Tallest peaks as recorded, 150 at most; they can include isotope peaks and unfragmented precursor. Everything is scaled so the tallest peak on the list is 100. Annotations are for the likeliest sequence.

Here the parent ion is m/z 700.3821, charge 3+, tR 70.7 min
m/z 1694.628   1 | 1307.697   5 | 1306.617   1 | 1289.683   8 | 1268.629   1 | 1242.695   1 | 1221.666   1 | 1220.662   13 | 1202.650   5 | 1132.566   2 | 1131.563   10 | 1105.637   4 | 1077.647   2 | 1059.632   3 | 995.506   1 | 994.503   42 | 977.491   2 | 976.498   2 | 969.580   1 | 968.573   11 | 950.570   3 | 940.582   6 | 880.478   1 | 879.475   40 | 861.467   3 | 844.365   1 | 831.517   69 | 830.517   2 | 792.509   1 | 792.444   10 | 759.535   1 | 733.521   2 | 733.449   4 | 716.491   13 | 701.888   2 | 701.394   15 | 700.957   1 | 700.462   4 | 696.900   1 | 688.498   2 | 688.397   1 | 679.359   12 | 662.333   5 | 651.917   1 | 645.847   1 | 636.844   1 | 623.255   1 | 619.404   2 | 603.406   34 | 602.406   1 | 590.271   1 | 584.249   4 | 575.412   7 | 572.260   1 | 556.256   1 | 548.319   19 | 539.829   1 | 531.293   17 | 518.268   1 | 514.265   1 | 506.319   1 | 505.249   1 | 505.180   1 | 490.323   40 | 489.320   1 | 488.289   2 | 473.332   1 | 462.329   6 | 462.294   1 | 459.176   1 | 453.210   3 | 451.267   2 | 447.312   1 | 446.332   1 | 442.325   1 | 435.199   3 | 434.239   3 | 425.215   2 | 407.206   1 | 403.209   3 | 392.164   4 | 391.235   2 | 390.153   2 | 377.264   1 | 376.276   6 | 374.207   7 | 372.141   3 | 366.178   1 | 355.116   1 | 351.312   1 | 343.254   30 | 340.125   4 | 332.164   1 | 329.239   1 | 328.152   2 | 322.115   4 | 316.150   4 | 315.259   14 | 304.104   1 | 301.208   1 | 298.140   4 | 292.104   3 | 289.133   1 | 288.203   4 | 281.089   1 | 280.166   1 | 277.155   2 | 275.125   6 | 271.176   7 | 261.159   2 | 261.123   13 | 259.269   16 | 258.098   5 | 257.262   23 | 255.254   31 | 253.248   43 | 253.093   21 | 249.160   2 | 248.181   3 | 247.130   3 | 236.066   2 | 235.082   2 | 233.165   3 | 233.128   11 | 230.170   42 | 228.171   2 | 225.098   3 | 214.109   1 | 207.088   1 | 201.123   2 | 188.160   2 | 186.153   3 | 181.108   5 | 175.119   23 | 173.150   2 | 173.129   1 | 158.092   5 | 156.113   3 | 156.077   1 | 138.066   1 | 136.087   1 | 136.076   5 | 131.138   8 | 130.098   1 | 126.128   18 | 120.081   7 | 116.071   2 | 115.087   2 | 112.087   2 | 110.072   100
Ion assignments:
175.119: y1 +R
288.203: y2 +L
451.267: y3 +Y
548.319: y4 +P
679.359: y5 +M
792.444: y6 +I
879.475: y7 +S
994.503: y8 +D
1131.563: y9 +H
1268.629: y10 +H
343.254: b1 +[+229.1629]-L
490.323: b2 +F
603.406: b3 +L
716.491: b4 +L
831.517: b5 +D
968.573: b6 +H
1105.637: b7 +H
1220.662: b8 +D
1307.697: b9 +S
158.092: y1-NH3
271.176: y2-NH3
434.239: y3-NH3
531.293: y4-NH3
662.333: y5-NH3
861.467: y7-H2O
976.498: y8-H2O
950.570: b6-H2O
1202.650: b8-H2O
1289.683: b9-H2O
315.259: a1
462.329: a2
575.412: a3
688.498: a4
940.582: a6
1077.647: a7
173.129: int. SI-CO
201.123: int. SI
225.098: int. DH-CO
233.128: int. PY-CO
233.165: int. FL-CO
247.130: int. HH-CO
249.160: int. YL-CO
253.093: int. DH
261.123: int. PY
261.159: int. FL
275.125: int. HH
277.155: int. YL
298.140: int. DSI-H2O
316.150: int. DSI
322.115: int. HDS-H2O
332.164: int. SIM
340.125: int. HDS
366.178: int. LDH
374.207: int. PYL
390.153: int. DHH
392.164: int. MPY
453.210: int. HDSI
505.180: int. DHHD
505.249: int. IMPY
110.072: H immonium
112.087: R-NH3 immonium
120.081: F immonium
136.076: Y immonium
230.170: cleaved tag
126.128: reporter ion
131.138: reporter ion
880.478: y7 iso1
969.580: b6 iso1
995.506: y8 iso1
1132.566: y9 iso1
1221.666: b8 iso1
Sequence: [+229.1629]-LFLLDHHDSIMPYLR (prob. 0.65); alternatively [+229.1629]-LFILDHHDSLMPYLR (prob. 0.35)
Measured neutral mass: 2098.124 Da

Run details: In terms of species, the sample is from Lathyrus oleraceus subsp. oleraceus. Sample details: material: seed protein isolate. The digest was prepared with trypsin. The peptides were measured on Q Exactive.